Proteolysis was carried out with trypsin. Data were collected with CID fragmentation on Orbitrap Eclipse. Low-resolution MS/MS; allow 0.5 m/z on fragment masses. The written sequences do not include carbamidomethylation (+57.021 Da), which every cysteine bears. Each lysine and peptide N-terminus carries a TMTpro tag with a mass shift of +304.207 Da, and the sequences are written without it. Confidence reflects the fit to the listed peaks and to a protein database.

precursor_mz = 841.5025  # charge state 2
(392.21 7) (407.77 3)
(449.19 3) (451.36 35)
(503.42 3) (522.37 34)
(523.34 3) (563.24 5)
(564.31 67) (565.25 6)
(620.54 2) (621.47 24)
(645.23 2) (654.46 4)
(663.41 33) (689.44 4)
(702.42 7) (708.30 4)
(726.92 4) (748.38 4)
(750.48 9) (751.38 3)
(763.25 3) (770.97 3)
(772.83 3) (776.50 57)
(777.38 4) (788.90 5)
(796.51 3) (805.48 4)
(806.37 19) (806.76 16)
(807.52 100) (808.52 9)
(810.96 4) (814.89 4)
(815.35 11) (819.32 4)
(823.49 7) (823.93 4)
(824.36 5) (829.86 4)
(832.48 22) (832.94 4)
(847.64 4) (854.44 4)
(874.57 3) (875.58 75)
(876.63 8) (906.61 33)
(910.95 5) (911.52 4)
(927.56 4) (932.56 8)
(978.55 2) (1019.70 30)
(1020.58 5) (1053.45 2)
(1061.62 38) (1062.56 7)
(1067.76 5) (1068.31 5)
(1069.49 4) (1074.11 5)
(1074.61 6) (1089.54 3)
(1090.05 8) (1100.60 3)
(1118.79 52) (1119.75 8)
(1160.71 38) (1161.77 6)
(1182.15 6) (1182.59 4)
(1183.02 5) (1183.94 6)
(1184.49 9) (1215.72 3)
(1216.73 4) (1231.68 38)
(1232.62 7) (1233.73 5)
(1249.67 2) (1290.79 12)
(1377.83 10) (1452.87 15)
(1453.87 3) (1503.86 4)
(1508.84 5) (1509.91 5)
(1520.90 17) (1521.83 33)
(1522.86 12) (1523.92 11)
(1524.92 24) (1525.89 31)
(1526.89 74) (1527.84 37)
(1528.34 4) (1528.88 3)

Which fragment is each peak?
451.36  y1 +K
522.37  y2 +A
621.47  y3 +V
750.48  y4 +E
807.52  y5 +G
906.61  y6 +V
1019.70  y7 +L
1118.79  y8 +V
1290.79  y10 +GD
392.21  b1 +S
564.31  b3 +GD
663.41  b4 +V
776.50  b5 +L
875.58  b6 +V
932.56  b7 +G
1061.62  b8 +E
1160.71  b9 +V
1231.68  b10 +A
1215.72  y9-H2O
1216.73  y9-NH3
832.48  parent-H2O 2+
523.34  y2 isotope
565.25  b3 isotope
751.38  y4 isotope
777.38  b5 isotope
808.52  y5 isotope
876.63  b6 isotope
1020.58  y7 isotope
1062.56  b8 isotope
1119.75  y8 isotope
1161.77  b9 isotope
1232.62  b10 isotope

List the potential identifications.
* SGDVLVGEVAK, probability 99%

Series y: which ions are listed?
y1, y2, y3, y4, y5, y6, y7, y8 and y10.

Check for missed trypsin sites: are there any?
No.

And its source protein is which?
Chaperone protein DnaK (dnaK, A0A291QK95), residues 45 to 55.

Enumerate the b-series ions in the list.
b1, b3, b4, b5, b6, b7, b8, b9 and b10.